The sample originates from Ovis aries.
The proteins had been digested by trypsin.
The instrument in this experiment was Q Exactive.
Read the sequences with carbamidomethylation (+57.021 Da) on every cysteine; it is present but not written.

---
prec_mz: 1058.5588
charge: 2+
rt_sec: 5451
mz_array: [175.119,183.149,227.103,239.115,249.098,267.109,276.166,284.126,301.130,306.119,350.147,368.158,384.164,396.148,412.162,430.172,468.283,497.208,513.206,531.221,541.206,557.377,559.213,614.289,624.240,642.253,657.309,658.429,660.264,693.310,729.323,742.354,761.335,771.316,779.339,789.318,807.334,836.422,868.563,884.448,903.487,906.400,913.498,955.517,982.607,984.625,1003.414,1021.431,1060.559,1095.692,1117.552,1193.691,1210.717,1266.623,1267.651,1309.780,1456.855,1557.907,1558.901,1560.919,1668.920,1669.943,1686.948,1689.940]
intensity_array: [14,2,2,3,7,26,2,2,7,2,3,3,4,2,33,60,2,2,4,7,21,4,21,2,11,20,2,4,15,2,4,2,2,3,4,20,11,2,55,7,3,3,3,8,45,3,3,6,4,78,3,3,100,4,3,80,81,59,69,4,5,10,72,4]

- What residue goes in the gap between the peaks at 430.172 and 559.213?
  With a residue mass of 129.043, glutamate (E) matches the gap of 129.041.

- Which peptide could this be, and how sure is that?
  EYHETFVDINPLTGVILR (confident, 98%)

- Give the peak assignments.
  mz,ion
1210.717,y11
1456.855,y13
1309.780,y12
1095.692,y10
1686.948,y15
1558.901,y14 isotope
430.172,b3
1557.907,y14
868.563,y8
982.607,y9
412.162,b3-H2O
267.109,HE internal
541.206,b4-H2O
559.213,b4
789.318,b6-H2O
642.253,b5-H2O
660.264,b5
175.119,y1
807.334,b6
301.130,YH internal
531.221,a4
249.098,HE-H2O internal
1021.431,b8
1668.920,y15-H2O
658.429,y6
557.377,y5
779.339,a6
368.158,HET internal
906.400,b7
1193.691,y11-NH3
350.147,HET-H2O internal
1003.414,b8-H2O
239.115,HE-CO internal
468.283,PLTGV internal

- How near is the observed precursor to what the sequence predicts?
  The expected m/z is 1058.5573, making the error +1.4 ppm.